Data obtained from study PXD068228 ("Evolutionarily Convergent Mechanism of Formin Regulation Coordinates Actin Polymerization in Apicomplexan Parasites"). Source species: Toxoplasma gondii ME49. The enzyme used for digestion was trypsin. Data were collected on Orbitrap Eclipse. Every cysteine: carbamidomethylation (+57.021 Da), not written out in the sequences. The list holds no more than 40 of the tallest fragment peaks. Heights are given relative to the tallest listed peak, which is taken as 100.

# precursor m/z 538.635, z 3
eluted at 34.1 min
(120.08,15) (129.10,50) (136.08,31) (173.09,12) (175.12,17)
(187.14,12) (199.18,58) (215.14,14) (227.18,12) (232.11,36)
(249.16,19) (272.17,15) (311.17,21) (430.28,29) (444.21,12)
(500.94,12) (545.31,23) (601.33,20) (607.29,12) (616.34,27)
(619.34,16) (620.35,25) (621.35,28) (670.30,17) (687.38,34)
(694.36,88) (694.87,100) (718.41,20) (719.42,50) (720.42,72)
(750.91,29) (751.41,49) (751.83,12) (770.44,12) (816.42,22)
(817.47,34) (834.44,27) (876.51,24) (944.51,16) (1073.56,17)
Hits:
* LLGEKEKEAADLAAR	99%
Modified residues: none | Chemical formula: C69H120N20O24 | Matched intensity: 50% | Bond coverage: 11 of 14 | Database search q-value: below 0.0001 | From protein: Transmembrane protein (TGME49_313080, A0A125YIQ9) | Organism: Toxoplasma gondii | Measured neutral mass: 1612.883 Da
Assigned peaks: 175.12 -> y1, 199.18 -> a2, 227.18 -> b2, 430.28 -> y4, 444.21 -> int GEKE, 500.94 -> y14^3, 545.31 -> y5, 601.33 -> y11^2, 616.34 -> y6, 687.38 -> y7, 694.36 -> y13^2, 694.87 -> y13^2 13C, 750.91 -> y14^2, 751.41 -> y14^2 13C, 816.42 -> y8, 944.51 -> y9, 1073.56 -> y10